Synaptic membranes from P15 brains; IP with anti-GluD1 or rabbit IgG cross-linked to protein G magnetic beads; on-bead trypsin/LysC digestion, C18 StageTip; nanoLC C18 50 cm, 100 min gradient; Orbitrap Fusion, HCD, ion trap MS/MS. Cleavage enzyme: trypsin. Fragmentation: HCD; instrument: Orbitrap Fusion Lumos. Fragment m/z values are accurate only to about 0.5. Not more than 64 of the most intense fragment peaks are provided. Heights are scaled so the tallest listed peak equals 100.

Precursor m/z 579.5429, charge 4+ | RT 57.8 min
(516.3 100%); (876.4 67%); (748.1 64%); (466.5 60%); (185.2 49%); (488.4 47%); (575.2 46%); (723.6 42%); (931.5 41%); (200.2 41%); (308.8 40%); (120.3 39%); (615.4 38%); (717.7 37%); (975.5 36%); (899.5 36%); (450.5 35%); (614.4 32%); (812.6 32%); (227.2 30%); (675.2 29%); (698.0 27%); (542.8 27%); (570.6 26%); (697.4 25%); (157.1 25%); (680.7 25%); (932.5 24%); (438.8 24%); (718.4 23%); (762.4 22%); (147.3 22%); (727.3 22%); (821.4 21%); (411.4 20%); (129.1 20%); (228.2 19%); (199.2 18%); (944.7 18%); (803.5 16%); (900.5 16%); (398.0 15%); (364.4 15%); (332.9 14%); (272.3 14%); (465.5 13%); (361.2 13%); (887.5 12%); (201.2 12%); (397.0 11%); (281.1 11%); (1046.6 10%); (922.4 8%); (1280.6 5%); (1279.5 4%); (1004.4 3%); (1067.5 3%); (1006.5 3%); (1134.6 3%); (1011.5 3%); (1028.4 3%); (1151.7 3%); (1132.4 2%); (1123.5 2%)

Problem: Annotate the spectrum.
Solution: 147.3: y1 +K, 899.5: y8, 450.5: y8 2+, 1151.7: y10 +DH, 1280.6: y11 +E, 697.4: y12 2+ +L, 465.5: y12 3+, 748.1: y13 2+ +T, 812.6: y14 2+ +E, 723.6: y18 3+, 281.1: b4 2+, 821.4: b6 +ME, 411.4: b6 2+, 922.4: b7 +T, 1279.5: b10 +LED, 887.5: b14 2+, 944.7: b15 2+ +N, 1028.4: b17 2+ +PA, 129.1: y1-H2O, 1134.6: y10-NH3, 1011.5: y17-H2O 2+, 803.5: y14-H2O 2+ or b6-H2O, 575.2: prec-H2O 4+, 120.3: imm F, 900.5: y8 isotope

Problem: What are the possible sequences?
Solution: FQREMETLEDHPIFNPAIK [0.99]

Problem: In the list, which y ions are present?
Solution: y1, y8, y10, y11, y12, y13, y14 and y18.

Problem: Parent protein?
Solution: ATP-dependent RNA helicase DHX29 (Dhx29, Q6PGC1), residues 298 to 316.

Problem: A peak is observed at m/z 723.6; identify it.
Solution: The signal at m/z 723.6 is annotated y18 3+: the last 18 residues (QREMETLEDHPIFNPAIK), charge 3+.

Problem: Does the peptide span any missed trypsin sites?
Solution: Missed cleavages: 1; C-terminal to R3.